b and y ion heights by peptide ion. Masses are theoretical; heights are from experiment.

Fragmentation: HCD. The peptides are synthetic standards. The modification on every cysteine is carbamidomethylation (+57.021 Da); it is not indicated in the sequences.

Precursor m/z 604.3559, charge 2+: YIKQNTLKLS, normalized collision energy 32
106.050, 0.148 "y1"
219.134, 0.482 "y2"
277.155, 0.388 "b2"
347.229, 0.627 "y3"
405.250, 0.221 "b3"
460.313, 0.077 "y4"
466.282, 0.676 "y8(2+)"
495.293, 0.094 "b8(2+)"
522.824, 0.186 "y9(2+)"
533.308, 0.211 "b4"
551.835, 0.543 "b9(2+)"
647.351, 0.179 "b5"
675.404, 0.188 "y6"
748.399, 0.253 "b6"
803.462, 0.398 "y7"
861.483, 0.622 "b7"
931.557, 1.000 "y8"
989.578, 0.234 "b8"

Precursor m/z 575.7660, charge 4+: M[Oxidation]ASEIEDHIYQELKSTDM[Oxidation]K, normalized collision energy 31
147.113, 0.324 "y1"
219.080, 0.439 "b2"
294.148, 1.000 "y2"
419.721, 0.197 "y7(2+)"
435.154, 0.042 "b4"
484.242, 0.059 "y8(2+)"
503.585, 0.129 "y12(3+)"
510.223, 0.048 "y4"
541.928, 0.057 "y13(3+)"
548.271, 0.040 "y9(2+)"
584.942, 0.261 "y14(3+)"
597.255, 0.488 "y5"
622.636, 0.383 "y15(3+)"
629.803, 0.319 "y10(2+)"
686.345, 0.164 "y11(2+)"
694.661, 0.397 "y17(3+)"
718.340, 0.132 "y18(3+)"
725.350, 0.291 "y6"
754.874, 0.068 "y12(2+)"
812.388, 0.056 "y13(2+)"
838.434, 0.060 "y7"
876.909, 0.194 "y14(2+)"
933.451, 0.068 "y15(2+)"

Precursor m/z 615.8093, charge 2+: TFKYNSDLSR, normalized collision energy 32
175.119, 0.071 "y1"
249.123, 0.095 "b2"
262.151, 0.032 "y2"
375.235, 0.164 "y3"
377.218, 0.029 "b3"
485.237, 0.008 "b8(2+)"
490.262, 0.046 "y4"
491.751, 0.739 "y8(2+)"
540.282, 0.113 "b4"
565.285, 0.127 "y9(2+)"
577.294, 0.128 "y5"
654.325, 0.009 "b5"
691.337, 0.439 "y6"
854.400, 1.000 "y7"
856.384, 0.020 "b7"
969.468, 0.038 "b8"
982.495, 0.354 "y8"
1129.564, 0.009 "y9"

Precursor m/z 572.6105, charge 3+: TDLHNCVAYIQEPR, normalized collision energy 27
217.082, 0.056 "b2"
265.140, 0.020 "y4(2+)"
272.172, 0.323 "y2"
321.682, 0.092 "y5(2+)"
371.153, 0.088 "b6(2+)"
401.214, 0.158 "y3"
403.214, 0.089 "y6(2+)"
420.687, 0.148 "b7(2+)"
456.206, 0.116 "b8(2+)"
467.225, 0.025 "b4"
529.273, 1.000 "y4"
537.737, 0.087 "b9(2+)"
581.268, 0.053 "b5"
642.357, 0.577 "y5"
741.298, 0.235 "b6"
750.375, 0.020 "y12(2+)"
805.420, 0.761 "y6"
840.367, 0.164 "b7"
876.457, 0.492 "y7"
911.404, 0.511 "b8"
1074.467, 0.331 "b9"
1187.551, 0.024 "b10"

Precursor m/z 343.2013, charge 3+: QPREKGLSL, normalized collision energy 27
132.102, 1.000 "y1"
219.134, 0.556 "y2"
348.693, 0.045 "b6(2+)"
405.235, 0.082 "b7(2+)"
448.751, 0.330 "b8(2+)"
450.269, 0.270 "y8(2+)"
511.262, 0.311 "b4"
517.334, 0.014 "y5"
639.357, 0.028 "b5"
696.379, 0.070 "b6"

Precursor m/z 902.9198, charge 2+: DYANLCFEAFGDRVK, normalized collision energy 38
147.113, 0.046 "y1"
246.181, 0.028 "y2"
279.098, 1.000 "b2"
350.135, 0.341 "b3"
402.282, 0.421 "y3"
464.178, 0.125 "b4"
517.309, 0.032 "y4"
574.331, 0.226 "y5"
577.262, 0.136 "b5"
721.399, 0.251 "y6"
792.436, 0.441 "y7"
921.479, 0.297 "y8"
1068.547, 0.423 "y9"
1228.578, 0.504 "y10"
1341.662, 0.172 "y11"
1455.705, 0.091 "y12"
1526.742, 0.050 "y13"

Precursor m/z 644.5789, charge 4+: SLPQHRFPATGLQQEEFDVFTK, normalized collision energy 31
147.113, 0.267 "y1"
201.123, 0.172 "b2"
248.160, 0.178 "y2"
378.700, 0.059 "y6(2+)"
395.229, 0.428 "y3"
433.735, 0.049 "b7(2+)"
482.262, 0.076 "b8(2+)"
494.297, 0.284 "y4"
517.780, 0.069 "b9(2+)"
564.294, 0.060 "b15(3+)"
568.304, 0.114 "b10(2+)"
596.815, 0.937 "b11(2+)"
609.324, 0.369 "y5"
653.357, 1.000 "b12(2+)"
717.386, 0.684 "b13(2+)"
719.395, 0.061 "b6"
756.393, 0.542 "y6"
781.415, 0.250 "b14(2+)"
845.937, 0.159 "b15(2+)"
866.463, 0.105 "b7"
885.435, 0.454 "y7"
910.458, 0.210 "b16(2+)"
1014.478, 0.334 "y8"
1041.506, 0.089 "b18(2+)"
1142.536, 0.122 "y9"
1192.622, 0.061 "b11"
1305.706, 0.065 "b12"

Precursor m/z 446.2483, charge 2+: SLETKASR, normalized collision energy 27
175.119, 0.245 "y1"
201.123, 0.774 "b2"
231.145, 0.012 "y4(2+)"
262.151, 0.060 "y2"
281.669, 0.090 "y5(2+)"
330.166, 0.130 "b3"
333.188, 0.238 "y3"
346.190, 0.281 "y6(2+)"
359.193, 0.015 "b7(2+)"
402.732, 0.257 "y7(2+)"
431.214, 0.050 "b4"
461.283, 0.249 "y4"
559.309, 0.012 "b5"
562.331, 0.724 "y5"
630.346, 0.021 "b6"
691.373, 1.000 "y6"